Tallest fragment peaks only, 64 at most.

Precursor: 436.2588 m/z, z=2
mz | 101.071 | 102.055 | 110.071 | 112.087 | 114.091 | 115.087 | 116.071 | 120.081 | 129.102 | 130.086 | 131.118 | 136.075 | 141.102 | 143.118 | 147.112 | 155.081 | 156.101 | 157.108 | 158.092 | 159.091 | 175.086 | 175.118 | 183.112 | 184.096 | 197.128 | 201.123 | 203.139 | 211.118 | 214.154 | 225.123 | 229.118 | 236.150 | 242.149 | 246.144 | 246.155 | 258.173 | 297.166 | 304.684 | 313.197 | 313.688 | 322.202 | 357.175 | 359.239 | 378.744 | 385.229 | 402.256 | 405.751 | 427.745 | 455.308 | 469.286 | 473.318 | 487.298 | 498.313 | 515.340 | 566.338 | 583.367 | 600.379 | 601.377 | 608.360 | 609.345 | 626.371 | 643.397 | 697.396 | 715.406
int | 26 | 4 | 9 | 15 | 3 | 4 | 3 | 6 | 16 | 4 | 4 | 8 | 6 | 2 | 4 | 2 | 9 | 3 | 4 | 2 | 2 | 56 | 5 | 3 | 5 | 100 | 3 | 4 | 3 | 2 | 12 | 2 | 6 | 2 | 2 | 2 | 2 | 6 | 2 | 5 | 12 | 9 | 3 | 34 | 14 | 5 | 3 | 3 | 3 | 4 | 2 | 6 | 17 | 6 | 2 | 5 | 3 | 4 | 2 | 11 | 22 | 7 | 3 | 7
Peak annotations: 101.071 Imm-Q, 112.087 Imm-R-NH3, 157.108 y1-H2O, 158.092 y1-NH3, 175.118 y1, 201.123 a2, 214.154 int IQ-CO, 229.118 b2, 242.149 int IQ, 258.173 y4(2+), 313.688 y5-NH3(2+), 322.202 y5(2+), 357.175 b3, 378.744 y6(2+), 385.229 y3-NH3, 402.256 y3, 427.745 precursor-NH3(2+), 469.286 int QLAR, 498.313 y4-NH3, 515.340 y4, 626.371 y5-NH3, 643.397 y5, 697.396 b6
Best match: DIQLARR, 0.70

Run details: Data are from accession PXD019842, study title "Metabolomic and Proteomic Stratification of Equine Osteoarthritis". In terms of species, the sample is from Equus caballus. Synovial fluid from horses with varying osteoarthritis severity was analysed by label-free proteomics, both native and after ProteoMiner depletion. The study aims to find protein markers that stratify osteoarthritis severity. Proteins were digested with trypsin. The measurements were made on Q Exactive.